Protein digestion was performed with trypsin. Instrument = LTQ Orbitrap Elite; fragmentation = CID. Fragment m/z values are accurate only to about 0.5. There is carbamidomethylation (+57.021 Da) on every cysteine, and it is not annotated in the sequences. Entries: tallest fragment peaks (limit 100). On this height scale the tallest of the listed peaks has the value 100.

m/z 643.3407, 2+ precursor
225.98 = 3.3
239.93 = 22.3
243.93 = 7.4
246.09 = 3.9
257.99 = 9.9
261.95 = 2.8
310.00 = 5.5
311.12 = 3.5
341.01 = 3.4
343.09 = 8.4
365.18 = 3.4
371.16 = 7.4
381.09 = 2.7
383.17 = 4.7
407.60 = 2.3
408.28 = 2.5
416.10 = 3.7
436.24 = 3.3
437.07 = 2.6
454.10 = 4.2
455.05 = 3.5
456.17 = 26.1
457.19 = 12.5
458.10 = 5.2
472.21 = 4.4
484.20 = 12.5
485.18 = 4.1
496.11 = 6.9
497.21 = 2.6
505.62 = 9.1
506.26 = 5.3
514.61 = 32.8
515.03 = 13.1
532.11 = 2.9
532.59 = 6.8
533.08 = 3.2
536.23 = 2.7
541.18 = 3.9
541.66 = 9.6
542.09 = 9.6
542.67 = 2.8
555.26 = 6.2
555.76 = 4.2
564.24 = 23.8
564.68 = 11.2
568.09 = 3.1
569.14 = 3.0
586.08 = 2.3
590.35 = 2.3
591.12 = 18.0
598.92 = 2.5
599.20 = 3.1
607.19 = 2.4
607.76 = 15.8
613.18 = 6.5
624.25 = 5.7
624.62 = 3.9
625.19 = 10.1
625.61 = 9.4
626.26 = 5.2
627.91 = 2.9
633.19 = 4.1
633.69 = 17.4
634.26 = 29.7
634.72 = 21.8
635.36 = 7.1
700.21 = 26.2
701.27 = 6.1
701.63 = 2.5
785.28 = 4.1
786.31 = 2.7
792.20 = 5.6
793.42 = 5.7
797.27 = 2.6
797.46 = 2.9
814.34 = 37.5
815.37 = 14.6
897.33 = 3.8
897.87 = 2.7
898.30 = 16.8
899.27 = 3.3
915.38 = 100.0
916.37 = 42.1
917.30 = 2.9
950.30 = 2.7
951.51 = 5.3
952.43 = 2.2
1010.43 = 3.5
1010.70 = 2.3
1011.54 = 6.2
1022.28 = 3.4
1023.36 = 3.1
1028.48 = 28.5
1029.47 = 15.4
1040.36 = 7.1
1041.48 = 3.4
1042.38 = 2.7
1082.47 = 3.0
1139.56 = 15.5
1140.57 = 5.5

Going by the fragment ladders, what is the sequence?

The precursor m/z of 643.3407 at charge 2+ translates to a neutral mass of 1284.667 Da.

From a start of water plus a proton (19.018), the y ions read from the C-terminal end:
y2 246.09: +227.07 = a gap that fits A + R, or K/Q + V, or L/I + N (order open)
y3 383.17: +137.08 = H
y4 484.20: +101.03 = T
y5 613.18: +128.98 = E
y6 700.21: +87.03 = S
y7 814.34: +114.13 = N
y8 915.38: +101.04 = T
y9 1028.48: +113.10 = L/I
Spacing between the final y ion and MH+: 257.19 = a gap that fits A + W, or C(+57.02) + P, or E + K/Q, or R + T (order open)

b-ion series, N-terminus onward, starting at 1.007 (a proton):
b? 257.99: +256.98 = a gap that fits A + W, or C(+57.02) + P, or E + K/Q, or R + T (order open)
b? 371.16: +113.17 = L/I
b? 472.21: +101.05 = T
b? 1040.36: +568.15 = a stretch that the mass alone does not identify
b? 1139.56: +99.20 = V
Taking water and the last b ion from MH+ leaves 128.10 = K/Q

Putting the steps together: <gap 256.98>LTNSETHV(K/Q). This is not a full sequence. L stands for leucine or isoleucine, which have the same mass.

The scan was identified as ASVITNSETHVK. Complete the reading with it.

- ASV: calculated 257.138, observed 256.98
Total: 1284.667 Da calculated, 1284.667 Da from the precursor.

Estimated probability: 0.99
Ion assignments: 239.93 b3-H2O, 246.09 y2, 257.99 b3, 343.09 a4, 365.18 y3-H2O, 371.16 b4, 383.17 y3, 472.21 b5, 484.20 y4, 485.18 y4 isotope, 514.61 y9 2+, 564.24 y10 2+, 607.76 y11 2+, 613.18 y5, 634.26 precursor-H2O 2+, 700.21 y6, 701.27 y6 isotope, 785.28 b8-NH3, 786.31 b8-NH3 isotope, 797.27 y7-NH3, 814.34 y7, 815.37 y7 isotope, 897.33 y8-H2O, 898.30 y8-NH3, 899.27 y8-NH3 isotope, 915.38 y8, 916.37 y8 isotope, 1010.43 y9-H2O, 1028.48 y9, 1029.47 y9 isotope, 1040.36 b10, 1041.48 b10 isotope, 1139.56 b11, 1140.57 b11 isotope